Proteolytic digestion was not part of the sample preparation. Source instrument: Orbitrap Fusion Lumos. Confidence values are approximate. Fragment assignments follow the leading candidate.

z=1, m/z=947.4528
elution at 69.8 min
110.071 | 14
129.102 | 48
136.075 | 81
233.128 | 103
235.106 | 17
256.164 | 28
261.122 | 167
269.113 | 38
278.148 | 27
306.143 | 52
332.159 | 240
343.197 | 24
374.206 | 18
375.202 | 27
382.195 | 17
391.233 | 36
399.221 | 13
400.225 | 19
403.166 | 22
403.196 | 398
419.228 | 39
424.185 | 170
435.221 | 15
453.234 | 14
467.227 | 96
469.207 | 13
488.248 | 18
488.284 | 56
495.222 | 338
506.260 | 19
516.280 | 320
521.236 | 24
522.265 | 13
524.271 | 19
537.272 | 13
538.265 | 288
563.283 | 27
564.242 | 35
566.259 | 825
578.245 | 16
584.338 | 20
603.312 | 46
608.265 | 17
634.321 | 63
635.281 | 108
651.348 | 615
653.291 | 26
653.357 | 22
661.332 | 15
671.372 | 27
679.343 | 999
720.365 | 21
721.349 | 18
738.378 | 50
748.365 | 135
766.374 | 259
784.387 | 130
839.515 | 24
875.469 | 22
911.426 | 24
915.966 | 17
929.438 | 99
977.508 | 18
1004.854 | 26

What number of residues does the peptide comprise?
Residue count: 8.

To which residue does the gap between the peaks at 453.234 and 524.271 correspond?
The spacing of 71.037 matches alanine (A), whose residue mass is 71.037.

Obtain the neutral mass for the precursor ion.
It comes to 946.446 Da, via (m/z − 1.00728) × 1.

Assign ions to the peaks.
269.113 y2 +SY
382.195 y3 +I
453.234 y4 +A
524.271 y5 +A
784.387 y7 +PY
261.122 b2 +YP
424.185 b3 +Y
495.222 b4 +A
566.259 b5 +A
679.343 b6 +I
766.374 b7 +S
435.221 y4-18
506.260 y5-18
661.332 b6-18
748.365 b7-18
233.128 a2
467.227 a4
538.265 a5
651.348 a6
738.378 a7
929.438 parent-18
235.106 internal YA
256.164 internal AAI
306.143 internal YAA
332.159 internal PYA
343.197 internal AAIS
403.196 internal PYAA
419.228 internal YAAI
516.280 internal PYAAI
603.312 internal PYAAIS
136.075 immonium Y

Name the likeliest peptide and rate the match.
1. YPYAAISY - high, 99%

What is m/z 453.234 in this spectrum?
mz=453.234; ion=y4; description=the last 4 residues (AISY), charge 1+

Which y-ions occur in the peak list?
y2, y3, y4, y5 and y7.